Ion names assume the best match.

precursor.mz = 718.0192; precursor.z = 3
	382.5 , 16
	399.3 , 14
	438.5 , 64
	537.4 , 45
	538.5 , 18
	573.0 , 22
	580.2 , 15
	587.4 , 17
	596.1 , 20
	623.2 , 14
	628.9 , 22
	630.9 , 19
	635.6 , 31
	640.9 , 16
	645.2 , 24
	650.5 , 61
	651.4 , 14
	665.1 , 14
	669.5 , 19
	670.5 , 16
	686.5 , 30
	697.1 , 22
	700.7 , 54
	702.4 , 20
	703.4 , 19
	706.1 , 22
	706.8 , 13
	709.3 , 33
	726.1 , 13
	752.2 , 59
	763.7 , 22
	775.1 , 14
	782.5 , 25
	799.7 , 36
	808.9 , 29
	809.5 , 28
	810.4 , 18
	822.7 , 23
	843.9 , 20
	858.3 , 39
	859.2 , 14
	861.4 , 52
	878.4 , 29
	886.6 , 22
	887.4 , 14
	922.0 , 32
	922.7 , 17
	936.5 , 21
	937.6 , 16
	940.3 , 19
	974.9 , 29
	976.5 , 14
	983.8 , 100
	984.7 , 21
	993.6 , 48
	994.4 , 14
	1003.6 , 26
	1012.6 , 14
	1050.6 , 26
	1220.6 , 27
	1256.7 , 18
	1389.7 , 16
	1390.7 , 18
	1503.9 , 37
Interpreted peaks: y4 438.5, y5 537.4, y6 650.5, y7 763.7, y7 2+ 382.5, y9 993.6, y15 2+ 775.1, y17 2+ 861.4, y19 2+ 940.3, y20 2+ 983.8, b13 2+ 580.2, b15 1389.7, b16 2+ 752.2, b18 2+ 858.3, b19 2+ 886.6, b20 2+ 922.0, b21 2+ 1003.6, y12-H2O 2+ 630.9, b14-H2O 1256.7, b14-H2O 2+ 628.9, b15-H2O 2+ 686.5, b17-H2O 2+ 799.7, y5 isotope 538.5, y6 isotope 651.4
Call: SVSSAGDVNGDGLDDLIVGAYK (0.99)
Mods: none
Calculated mass: 2151.0332 Da
Precursor error: +1.2 ppm
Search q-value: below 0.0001
Residues the ladder does not order: S1-V2, S4-A5, G6-D7, V8-L13

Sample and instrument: Species listed for the study: Bathymodiolus thermophilus and Bathymodiolus azoricus. Sample details: material: gill tissue. Enzyme: trypsin. Fragment masses are of low resolution, good to about 0.5 m/z.